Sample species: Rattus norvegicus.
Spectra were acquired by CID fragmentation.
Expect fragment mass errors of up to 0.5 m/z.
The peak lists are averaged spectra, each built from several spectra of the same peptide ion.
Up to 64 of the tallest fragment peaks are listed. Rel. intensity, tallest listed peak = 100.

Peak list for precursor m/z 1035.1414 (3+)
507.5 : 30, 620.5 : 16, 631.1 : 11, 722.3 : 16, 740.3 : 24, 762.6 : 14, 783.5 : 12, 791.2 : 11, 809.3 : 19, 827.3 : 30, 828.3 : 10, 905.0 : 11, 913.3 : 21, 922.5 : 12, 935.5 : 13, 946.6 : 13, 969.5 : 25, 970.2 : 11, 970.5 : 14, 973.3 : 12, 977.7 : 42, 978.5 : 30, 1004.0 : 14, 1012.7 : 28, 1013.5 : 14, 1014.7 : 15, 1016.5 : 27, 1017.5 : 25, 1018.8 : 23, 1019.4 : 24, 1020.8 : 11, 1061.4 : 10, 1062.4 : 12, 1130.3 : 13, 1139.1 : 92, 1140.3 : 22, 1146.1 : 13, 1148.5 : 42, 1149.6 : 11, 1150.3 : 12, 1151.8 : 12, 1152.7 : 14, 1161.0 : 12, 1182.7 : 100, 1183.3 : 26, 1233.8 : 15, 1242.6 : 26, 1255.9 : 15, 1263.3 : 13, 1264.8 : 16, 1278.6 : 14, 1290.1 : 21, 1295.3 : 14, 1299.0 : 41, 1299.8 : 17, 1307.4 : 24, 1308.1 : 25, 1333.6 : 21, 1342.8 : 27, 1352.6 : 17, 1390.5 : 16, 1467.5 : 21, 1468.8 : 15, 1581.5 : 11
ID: DTC[Carbamidomethyl]LSYSPLLQNMIDGFSDYYLSLC[Carbamidomethyl]K [99%]
Modifications: carbamidomethylation on C3 and carbamidomethylation on C25; Monoisotopic mass: 3102.4024 Da; Bond coverage: 15 of 25; Source protein: UDP-glucuronosyltransferase 2B17 (Ugt2b17, P08542); Position in protein: 104-129; Organism: Rattus norvegicus
Peak annotations:
507.5 : 30 ?, 620.5 : 16 ?, 631.1 : 11 ?, 722.3 : 16 b(6)-H2O, 740.3 : 24 b(6), 762.6 : 14 b(13)++, 783.5 : 12 y(6), 791.2 : 11 ?, 809.3 : 19 b(7)-H2O, 827.3 : 30 b(7), 828.3 : 10 b(7) isotope, 905.0 : 11 ?, 913.3 : 21 y(15)++, 922.5 : 12 ?, 935.5 : 13 ?, 946.6 : 13 y(7), 969.5 : 25 ?, 970.2 : 11 ?, 970.5 : 14 ?, 973.3 : 12 ?, 977.7 : 42 y(16)++, 978.5 : 30 ?, 1004.0 : 14 ?, 1012.7 : 28 ?, 1013.5 : 14 ?, 1014.7 : 15 ?, 1016.5 : 27 ?, 1017.5 : 25 ?, 1018.8 : 23 ?, 1019.4 : 24 b(9)-H2O, 1020.8 : 11 ?, 1061.4 : 10 y(8), 1062.4 : 12 ?, 1130.3 : 13 ?, 1139.1 : 92 y(19)++, 1140.3 : 22 ?, 1146.1 : 13 ?, 1148.5 : 42 y(9), 1149.6 : 11 y(9) isotope, 1150.3 : 12 ?, 1151.8 : 12 ?, 1152.7 : 14 ?, 1161.0 : 12 b(20)++, 1182.7 : 100 y(20)++, 1183.3 : 26 ?, 1233.8 : 15 ?, 1242.6 : 26 b(21)++, 1255.9 : 15 ?, 1263.3 : 13 ?, 1264.8 : 16 ?, 1278.6 : 14 b(11), 1290.1 : 21 b(22)-H2O++, 1295.3 : 14 ?, 1299.0 : 41 b(22)++, 1299.8 : 17 ?, 1307.4 : 24 ?, 1308.1 : 25 y(22)++, 1333.6 : 21 b(23)-H2O++, 1342.8 : 27 b(23)++, 1352.6 : 17 y(11), 1390.5 : 16 ?, 1467.5 : 21 y(12), 1468.8 : 15 ?, 1581.5 : 11 ?